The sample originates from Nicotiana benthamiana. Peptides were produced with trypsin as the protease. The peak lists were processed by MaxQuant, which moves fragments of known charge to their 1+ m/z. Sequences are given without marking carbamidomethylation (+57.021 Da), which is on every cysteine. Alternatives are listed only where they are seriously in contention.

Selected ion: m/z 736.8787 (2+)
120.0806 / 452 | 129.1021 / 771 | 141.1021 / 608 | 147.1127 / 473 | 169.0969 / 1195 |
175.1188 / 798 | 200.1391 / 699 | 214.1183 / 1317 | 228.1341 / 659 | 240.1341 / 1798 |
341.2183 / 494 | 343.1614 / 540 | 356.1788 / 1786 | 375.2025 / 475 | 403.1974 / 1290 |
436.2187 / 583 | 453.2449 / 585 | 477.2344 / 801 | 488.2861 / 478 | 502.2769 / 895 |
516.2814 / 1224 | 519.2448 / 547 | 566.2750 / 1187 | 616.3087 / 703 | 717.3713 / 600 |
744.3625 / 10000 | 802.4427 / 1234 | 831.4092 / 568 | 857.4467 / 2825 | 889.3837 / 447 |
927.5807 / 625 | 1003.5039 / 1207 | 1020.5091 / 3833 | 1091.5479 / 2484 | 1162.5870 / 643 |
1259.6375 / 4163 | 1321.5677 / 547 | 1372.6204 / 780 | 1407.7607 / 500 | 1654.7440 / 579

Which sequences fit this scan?
1) VNPAAYLPSNPSSR (99%)

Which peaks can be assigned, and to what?
141.1021 (int. PA-CO) | 169.0969 (int. PA) | 175.1188 (y1) | 214.1183 (b2) | 240.1341 (int. PAA) | 403.1974 (int. PAAY) | 436.2187 (b5-NH3) | 453.2449 (b5) | 516.2814 (int. PAAYL) | 616.3087 (b6) | 744.3625 (y7) | 857.4467 (y8) | 1020.5091 (y9) | 1091.5479 (y10) | 1162.5870 (y11) | 1259.6375 (y12)

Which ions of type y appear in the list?
y1, y7, y8, y9, y10, y11 and y12.